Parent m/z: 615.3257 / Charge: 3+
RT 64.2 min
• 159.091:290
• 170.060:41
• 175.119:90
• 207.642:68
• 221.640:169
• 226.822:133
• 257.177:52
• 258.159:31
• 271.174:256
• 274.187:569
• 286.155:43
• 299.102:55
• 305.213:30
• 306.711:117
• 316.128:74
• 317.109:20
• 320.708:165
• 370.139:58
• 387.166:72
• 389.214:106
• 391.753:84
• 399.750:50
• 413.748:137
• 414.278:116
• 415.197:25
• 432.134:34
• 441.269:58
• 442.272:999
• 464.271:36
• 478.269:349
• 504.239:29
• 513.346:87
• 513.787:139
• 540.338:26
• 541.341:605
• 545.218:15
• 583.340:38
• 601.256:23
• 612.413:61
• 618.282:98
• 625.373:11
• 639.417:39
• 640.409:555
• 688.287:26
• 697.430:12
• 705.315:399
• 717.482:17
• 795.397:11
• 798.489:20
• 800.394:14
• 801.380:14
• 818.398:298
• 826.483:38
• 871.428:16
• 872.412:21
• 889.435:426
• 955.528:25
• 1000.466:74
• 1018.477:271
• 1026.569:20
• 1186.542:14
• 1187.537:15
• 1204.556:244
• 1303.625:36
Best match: (tmtpro)-HVVWEALSNDDVR 0.99
Theoretical neutral mass: 1842.9549 Da; Error: +0.2 ppm; Explained intensity: 89%; Bond coverage: 12 of 12; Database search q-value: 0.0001; Protein match: Molybdopterin oxidoreductase, iron-sulfur binding subunit (hmoA, Q6MML9); Position in protein: 216-228; Protein's organism: Bdellovibrio bacteriovorus
Ions assigned: [(442.272, "b1"), (541.341, "b2"), (274.187, "y2"), (640.409, "b3"), (889.435, "y8"), (705.315, "y6"), (478.269, "b5^2"), (818.398, "y7"), (159.091, "immonium W"), (1018.477, "y9"), (271.174, "b2^2"), (1204.556, "y10"), (221.640, "b1^2"), (320.708, "b3^2"), (513.787, "b6^2"), (413.748, "b4^2"), (414.278, "a1"), (389.214, "y3"), (618.282, "y5"), (175.119, "y1"), (513.346, "a2"), (316.128, "internal WE"), (1000.466, "y9-H2O"), (387.166, "internal WEA"), (612.413, "a3"), (286.155, "internal VW"), (826.483, "b4"), (1303.625, "y11"), (432.134, "internal SNDD"), (258.159, "internal VW-CO"), (305.213, "cleaved tag"), (504.239, "y4"), (688.287, "y6-NH3"), (415.197, "internal VWE"), (955.528, "b5"), (601.256, "y5-NH3"), (872.412, "y8-NH3"), (798.489, "a4"), (1026.569, "b6"), (317.109, "internal SND"), (871.428, "y8-H2O"), (1187.537, "y10-NH3"), (1186.542, "y10-H2O"), (800.394, "y7-H2O"), (801.380, "y7-NH3")]

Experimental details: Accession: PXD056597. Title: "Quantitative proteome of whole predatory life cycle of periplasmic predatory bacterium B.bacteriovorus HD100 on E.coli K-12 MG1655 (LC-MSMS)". Source species: Bdellovibrio bacteriovorus HD100. Experimental condition: strain: HD100 and K-12 MG1655; material: cell pellet; genotype: wild type; medium: Ca/HEPES buffer. Peptides were generated by digestion with trypsin. Note that the instrument was Orbitrap Fusion Lumos.